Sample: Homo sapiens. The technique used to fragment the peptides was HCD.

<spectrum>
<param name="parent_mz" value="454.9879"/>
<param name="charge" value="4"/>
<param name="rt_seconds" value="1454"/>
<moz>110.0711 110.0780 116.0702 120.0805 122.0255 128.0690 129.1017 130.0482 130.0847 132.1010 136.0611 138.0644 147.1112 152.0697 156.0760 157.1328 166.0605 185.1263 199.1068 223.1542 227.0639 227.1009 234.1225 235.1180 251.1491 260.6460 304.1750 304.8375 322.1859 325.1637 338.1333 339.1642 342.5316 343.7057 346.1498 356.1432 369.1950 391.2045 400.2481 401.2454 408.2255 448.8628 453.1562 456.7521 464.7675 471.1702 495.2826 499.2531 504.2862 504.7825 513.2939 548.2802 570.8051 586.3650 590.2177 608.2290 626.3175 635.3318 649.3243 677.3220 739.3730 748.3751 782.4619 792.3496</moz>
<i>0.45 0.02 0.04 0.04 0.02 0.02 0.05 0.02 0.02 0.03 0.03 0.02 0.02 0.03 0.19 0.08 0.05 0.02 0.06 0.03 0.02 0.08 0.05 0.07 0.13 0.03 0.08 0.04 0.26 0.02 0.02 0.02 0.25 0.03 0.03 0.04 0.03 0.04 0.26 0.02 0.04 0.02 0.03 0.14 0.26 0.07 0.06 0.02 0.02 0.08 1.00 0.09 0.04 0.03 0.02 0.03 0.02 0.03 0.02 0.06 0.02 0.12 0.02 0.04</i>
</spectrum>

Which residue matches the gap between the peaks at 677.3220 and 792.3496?
A residue mass of 115.0269, that of aspartate (D), matches the observed gap of 115.0276.

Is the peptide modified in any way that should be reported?
No.

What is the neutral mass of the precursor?
Take the m/z, subtract 1.00728, multiply what remains by 4, and you get 1815.922 Da.

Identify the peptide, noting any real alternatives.
ALHPEEDPEGRQGRLL
Reliability: 0.99
Could also be: none

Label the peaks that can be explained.
Imm-H 110.0711
y1 132.1010
a2 157.1328
b2 185.1263
internal-PE-CO 199.1068
internal-LH-CO 223.1542
internal-PE 227.1009
internal-HP 235.1180
internal-LH 251.1491
b3-H2O 304.1750
b3 322.1859
internal-PEE-H2O 338.1333
b6 2+ 339.1642
y9 3+ 342.5316
internal-PEE 356.1432
y7 2+ 400.2481
y8 2+ 464.7675
internal-PEED 471.1702
y13 3+ 499.2531
y9-H2O 2+ 504.2862
y9-NH3 2+ 504.7825
y9 2+ 513.2939
b5 548.2802
y10 2+ 570.8051
y5 586.3650
y11-H2O 2+ 626.3175
y11 2+ 635.3318
a6 649.3243
b6 677.3220
y13-H2O 2+ 739.3730
y13 2+ 748.3751
y7-NH3 782.4619
b7 792.3496

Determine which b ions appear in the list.
b2, b3, b5, b6 and b7.

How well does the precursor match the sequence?
Error -0.1 ppm vs. calculated m/z 454.9880.

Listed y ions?
y1, y5, y7, y8, y9, y10, y11 and y13.